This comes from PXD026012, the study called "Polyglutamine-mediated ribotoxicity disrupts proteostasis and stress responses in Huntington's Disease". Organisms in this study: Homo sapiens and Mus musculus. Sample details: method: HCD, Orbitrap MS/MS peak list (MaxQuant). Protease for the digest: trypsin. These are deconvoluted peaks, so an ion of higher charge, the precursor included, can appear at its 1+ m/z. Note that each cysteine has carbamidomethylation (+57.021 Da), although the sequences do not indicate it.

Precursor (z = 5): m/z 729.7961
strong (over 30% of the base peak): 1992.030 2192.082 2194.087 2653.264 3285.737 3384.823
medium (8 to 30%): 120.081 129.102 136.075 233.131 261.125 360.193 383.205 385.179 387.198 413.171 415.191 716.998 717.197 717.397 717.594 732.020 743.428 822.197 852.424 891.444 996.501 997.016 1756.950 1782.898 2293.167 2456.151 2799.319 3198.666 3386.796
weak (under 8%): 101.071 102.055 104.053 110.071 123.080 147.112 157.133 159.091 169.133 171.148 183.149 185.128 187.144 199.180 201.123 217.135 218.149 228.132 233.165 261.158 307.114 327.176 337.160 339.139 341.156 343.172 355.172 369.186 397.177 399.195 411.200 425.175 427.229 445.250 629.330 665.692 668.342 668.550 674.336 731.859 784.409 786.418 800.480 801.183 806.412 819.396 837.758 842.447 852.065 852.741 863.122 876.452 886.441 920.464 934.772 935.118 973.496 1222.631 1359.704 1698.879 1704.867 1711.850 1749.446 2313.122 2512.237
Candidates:
#1 M[+15.9949]LVSGAGDIKLTKDGNVLLHEMQIQHPTASLIAK (tentative)
#2 M[+15.9949]LVSGAGDIKLTKDGNVLLHEMQIQHPTASIIAK (doubtful)
I/L variants: identical fragment masses.
Ion assignments under the best match: immonium Q 101.071, immonium E 102.055, immonium M 104.053, immonium H 110.071, y1-H2O 129.102, y1 147.112, y2-NH3 201.123, y2 218.149, a2 233.131, b2 261.125, b3 360.193, KDGN internal 415.191, y8 800.480, b17-NH3 1698.879, y33(2+) 1749.446, y31 3285.737, y32 3384.823